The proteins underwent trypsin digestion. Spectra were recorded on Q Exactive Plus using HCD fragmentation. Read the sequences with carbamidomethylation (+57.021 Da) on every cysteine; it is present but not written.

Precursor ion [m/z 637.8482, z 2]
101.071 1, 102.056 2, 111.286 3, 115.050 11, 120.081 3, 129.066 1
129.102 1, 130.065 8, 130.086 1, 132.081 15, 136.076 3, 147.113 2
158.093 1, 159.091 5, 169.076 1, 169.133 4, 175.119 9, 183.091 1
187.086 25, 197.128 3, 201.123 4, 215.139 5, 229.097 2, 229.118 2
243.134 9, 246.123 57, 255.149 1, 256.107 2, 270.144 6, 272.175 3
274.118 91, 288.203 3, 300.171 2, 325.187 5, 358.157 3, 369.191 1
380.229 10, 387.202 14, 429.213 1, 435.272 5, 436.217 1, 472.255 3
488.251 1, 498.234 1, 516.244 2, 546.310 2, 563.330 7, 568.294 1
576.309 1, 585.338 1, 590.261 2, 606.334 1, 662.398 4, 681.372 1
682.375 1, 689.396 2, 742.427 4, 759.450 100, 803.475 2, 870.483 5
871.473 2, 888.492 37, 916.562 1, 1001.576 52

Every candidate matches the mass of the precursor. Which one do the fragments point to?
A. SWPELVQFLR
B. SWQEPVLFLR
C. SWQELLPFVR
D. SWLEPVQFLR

It's D: SWLEPVQFLR. How many b and y ions match? 7 for A, 5 for B, 3 for C and 12 for D.

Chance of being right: 0.99
Annotation: 101.071 imm(Q), 102.056 imm(E), 120.081 imm(F), 158.093 y1-NH3, 159.091 imm(W), 169.133 int(PV-CO), 175.119 y1, 197.128 int(PV), 215.139 int(LE-CO), 243.134 int(LE), 246.123 a2, 256.107 b2-H2O, 272.175 int(WL-CO), 274.118 b2, 288.203 y2, 300.171 int(WL), 325.187 int(PVQ), 369.191 b3-H2O, 380.229 y6²⁺, 387.202 b3, 429.213 int(WLE), 435.272 y3, 472.255 int(PVQF), 488.251 a4, 498.234 b4-H2O, 516.244 b4, 563.330 y4, 585.338 int(PVQFL), 662.398 y5, 742.427 y6-NH3, 759.450 y6, 870.483 y7-H2O, 871.473 y7-NH3, 888.492 y7, 1001.576 y8